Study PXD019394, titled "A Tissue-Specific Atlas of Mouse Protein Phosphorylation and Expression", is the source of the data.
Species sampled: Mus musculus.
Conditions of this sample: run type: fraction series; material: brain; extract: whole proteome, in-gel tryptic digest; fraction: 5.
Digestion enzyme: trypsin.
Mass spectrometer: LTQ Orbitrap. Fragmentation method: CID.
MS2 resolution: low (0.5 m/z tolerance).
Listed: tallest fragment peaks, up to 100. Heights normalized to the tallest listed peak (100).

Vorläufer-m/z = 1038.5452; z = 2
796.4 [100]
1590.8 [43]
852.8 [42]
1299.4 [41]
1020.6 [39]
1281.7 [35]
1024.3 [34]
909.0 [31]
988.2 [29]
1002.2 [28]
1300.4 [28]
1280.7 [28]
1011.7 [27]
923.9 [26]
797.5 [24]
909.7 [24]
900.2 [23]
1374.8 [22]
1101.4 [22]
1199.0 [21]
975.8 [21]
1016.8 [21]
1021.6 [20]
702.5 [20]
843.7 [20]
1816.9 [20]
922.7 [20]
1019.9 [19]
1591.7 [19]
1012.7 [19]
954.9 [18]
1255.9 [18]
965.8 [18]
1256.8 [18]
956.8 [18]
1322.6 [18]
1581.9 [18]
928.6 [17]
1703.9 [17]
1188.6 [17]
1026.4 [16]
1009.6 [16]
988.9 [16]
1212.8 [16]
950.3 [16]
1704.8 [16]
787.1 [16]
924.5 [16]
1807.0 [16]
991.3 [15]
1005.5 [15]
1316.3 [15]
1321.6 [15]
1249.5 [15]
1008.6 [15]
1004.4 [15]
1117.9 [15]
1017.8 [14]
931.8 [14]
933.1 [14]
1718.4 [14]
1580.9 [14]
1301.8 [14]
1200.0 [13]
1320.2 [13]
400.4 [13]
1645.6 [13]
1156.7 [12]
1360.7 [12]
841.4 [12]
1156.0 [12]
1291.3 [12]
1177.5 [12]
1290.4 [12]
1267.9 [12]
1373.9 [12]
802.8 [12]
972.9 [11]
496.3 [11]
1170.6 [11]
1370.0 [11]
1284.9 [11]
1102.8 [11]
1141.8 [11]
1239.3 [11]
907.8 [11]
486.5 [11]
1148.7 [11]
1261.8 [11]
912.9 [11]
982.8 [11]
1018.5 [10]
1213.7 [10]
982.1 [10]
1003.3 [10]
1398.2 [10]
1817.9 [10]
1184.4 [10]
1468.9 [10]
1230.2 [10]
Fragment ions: {"y4": 486.5, "b4": 496.3, "y6": 702.5, "b7": 796.4, "b7 iso1": 797.5, "b15^2": 852.8, "b16^2": 909.0, "y17^2": 982.1, "b11-H2O": 1170.6, "b11": 1188.6, "y11": 1280.7, "b12": 1374.8, "y14": 1580.9, "b14": 1590.8, "b14 iso1": 1591.7, "b15": 1703.9, "b15 iso1": 1704.8, "y16": 1807.0, "b16": 1816.9, "b16 iso1": 1817.9}
Putative IDs:
  IRPEGQDSAFSWTDLLIK (prob. 0.99)
Mods: none; Calculated monoisotopic mass: 2075.0688 Da; Mass error: +3.4 ppm; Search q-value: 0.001; Protein's organism: Mus musculus; Neutral mass: 2075.076 Da; Residues the ladder does not order: P3-E4, G5-D7, S8-S11, T13-D14, I17-K18